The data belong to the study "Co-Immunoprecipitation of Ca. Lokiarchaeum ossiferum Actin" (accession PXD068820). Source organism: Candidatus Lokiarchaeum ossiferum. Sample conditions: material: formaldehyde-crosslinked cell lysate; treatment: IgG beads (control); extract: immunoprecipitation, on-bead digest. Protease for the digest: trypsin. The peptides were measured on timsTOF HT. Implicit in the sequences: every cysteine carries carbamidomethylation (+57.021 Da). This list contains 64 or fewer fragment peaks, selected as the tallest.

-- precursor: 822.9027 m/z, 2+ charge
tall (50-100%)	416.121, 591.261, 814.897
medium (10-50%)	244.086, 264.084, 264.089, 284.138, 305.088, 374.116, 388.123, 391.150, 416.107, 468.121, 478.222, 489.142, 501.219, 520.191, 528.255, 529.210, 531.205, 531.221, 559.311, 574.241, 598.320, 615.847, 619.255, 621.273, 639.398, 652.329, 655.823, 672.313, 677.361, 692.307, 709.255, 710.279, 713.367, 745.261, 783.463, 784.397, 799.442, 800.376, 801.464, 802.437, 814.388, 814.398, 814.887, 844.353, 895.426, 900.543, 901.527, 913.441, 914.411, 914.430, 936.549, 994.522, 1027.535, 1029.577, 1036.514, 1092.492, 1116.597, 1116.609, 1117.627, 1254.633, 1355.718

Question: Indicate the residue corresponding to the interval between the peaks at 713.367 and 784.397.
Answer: The match is alanine (A): gap 71.030, residue mass 71.037.

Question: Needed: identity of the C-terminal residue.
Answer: The residue is lysine (K).

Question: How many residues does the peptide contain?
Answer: It contains 14 residues.

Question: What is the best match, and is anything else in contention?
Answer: CMVDLLEADNSHLK
Est. probability: 0.90

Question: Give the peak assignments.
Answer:
- a2, 264.084
- b3, 391.150
- a5, 591.261
- y5, 598.320
- b5, 619.255
- y12^2+, 677.361
- y6, 713.367
- y7, 784.397
- parent-NH3^2+, 814.388
- y8-H2O, 895.426
- y8, 913.441
- b8-H2O, 914.411
- y11, 1254.633

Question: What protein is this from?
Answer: GDP-L-fucose synthase (NEF87_000166, A0ABY6HKD3), residues 222 to 235.

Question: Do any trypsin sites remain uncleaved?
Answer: Zero missed sites.

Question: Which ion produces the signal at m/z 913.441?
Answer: Ion: y8. m/z: 913.441. Corresponds to the last 8 residues (EADNSHLK), charge 1+.